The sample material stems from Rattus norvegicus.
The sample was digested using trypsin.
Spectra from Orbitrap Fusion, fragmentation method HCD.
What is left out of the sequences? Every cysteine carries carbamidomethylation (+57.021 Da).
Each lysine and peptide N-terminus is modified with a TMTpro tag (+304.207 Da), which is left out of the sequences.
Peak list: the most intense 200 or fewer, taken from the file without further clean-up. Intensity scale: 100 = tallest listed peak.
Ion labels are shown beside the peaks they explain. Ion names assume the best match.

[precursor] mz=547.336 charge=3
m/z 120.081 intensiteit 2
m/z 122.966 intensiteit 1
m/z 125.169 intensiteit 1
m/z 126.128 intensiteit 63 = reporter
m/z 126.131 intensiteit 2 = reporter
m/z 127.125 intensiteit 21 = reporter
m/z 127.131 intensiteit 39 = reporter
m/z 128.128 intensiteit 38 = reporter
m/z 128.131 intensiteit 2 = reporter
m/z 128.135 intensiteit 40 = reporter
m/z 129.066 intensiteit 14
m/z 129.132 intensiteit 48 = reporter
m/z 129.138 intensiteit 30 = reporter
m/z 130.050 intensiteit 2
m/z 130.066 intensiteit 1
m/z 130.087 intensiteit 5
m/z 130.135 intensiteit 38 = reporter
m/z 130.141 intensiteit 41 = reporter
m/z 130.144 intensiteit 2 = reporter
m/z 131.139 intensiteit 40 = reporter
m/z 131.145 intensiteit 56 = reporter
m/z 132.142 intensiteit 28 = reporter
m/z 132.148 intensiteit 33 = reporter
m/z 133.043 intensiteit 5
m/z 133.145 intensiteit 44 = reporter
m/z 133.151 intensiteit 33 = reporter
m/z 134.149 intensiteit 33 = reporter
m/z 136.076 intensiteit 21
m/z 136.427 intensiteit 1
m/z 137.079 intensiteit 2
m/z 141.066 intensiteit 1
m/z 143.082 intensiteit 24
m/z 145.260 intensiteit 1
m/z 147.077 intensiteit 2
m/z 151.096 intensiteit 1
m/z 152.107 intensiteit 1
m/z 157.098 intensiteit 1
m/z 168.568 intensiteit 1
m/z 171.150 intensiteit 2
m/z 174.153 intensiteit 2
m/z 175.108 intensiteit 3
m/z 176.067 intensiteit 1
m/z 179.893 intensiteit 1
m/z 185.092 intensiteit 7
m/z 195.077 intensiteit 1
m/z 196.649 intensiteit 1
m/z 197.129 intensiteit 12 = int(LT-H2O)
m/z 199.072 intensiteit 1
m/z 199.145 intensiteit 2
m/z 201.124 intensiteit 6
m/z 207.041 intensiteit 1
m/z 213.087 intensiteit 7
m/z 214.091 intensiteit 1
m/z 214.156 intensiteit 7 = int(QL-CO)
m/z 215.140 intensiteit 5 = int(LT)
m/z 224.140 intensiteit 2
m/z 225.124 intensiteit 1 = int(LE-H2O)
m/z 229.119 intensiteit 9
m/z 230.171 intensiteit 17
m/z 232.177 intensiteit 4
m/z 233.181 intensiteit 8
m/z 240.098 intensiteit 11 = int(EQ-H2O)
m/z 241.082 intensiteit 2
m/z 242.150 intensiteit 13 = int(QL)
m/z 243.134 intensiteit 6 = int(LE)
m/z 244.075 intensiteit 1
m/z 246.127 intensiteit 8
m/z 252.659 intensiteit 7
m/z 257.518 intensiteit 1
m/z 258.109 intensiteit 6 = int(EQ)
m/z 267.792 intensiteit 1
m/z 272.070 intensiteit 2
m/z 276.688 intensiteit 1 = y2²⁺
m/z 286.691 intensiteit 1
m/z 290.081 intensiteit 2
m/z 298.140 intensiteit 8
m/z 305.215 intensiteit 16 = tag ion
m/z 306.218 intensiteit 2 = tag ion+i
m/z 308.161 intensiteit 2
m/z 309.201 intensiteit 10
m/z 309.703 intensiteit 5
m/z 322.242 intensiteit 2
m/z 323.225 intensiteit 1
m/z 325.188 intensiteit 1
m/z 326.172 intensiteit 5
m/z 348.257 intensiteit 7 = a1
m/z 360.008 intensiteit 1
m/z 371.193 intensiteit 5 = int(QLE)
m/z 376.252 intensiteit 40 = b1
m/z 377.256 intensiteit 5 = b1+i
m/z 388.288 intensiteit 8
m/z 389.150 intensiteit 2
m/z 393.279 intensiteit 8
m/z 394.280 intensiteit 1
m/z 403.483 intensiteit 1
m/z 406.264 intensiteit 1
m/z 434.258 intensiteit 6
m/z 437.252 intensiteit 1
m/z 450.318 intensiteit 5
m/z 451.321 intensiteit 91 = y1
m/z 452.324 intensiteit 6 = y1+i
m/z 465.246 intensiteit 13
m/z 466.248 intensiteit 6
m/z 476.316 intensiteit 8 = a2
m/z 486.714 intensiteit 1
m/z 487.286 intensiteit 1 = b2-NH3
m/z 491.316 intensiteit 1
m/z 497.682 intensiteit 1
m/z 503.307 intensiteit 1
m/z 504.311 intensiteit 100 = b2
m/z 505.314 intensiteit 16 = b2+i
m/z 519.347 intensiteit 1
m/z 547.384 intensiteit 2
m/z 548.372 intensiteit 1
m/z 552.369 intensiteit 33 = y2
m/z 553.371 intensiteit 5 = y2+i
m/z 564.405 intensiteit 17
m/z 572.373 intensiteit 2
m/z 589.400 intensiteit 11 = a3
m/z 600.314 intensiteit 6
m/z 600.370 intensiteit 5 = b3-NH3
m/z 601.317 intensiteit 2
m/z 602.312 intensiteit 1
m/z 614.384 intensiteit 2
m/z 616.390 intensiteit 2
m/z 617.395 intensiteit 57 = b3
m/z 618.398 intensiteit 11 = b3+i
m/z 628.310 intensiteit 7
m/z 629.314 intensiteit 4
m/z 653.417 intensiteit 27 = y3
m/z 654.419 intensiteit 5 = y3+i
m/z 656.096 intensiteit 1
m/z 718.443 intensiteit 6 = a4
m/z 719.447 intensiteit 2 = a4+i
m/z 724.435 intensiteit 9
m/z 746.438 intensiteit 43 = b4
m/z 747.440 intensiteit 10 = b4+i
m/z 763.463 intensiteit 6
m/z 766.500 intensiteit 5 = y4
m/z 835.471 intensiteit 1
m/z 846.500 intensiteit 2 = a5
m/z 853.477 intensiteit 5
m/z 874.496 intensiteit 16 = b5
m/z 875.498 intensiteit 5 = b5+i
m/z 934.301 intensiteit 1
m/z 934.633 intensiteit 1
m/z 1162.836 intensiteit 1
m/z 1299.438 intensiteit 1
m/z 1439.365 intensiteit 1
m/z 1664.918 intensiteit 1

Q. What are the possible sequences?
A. AQLEQLTTK, firm, 99%

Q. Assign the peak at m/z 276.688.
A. m/z 276.688 is identified as y2²⁺, representing the last 2 residues (TK), charge 2+.

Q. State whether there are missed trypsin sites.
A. The peptide contains none.

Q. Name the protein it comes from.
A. Retinaldehyde-binding protein 1 (Rlbp1, A6JC48), residues 20 to 28.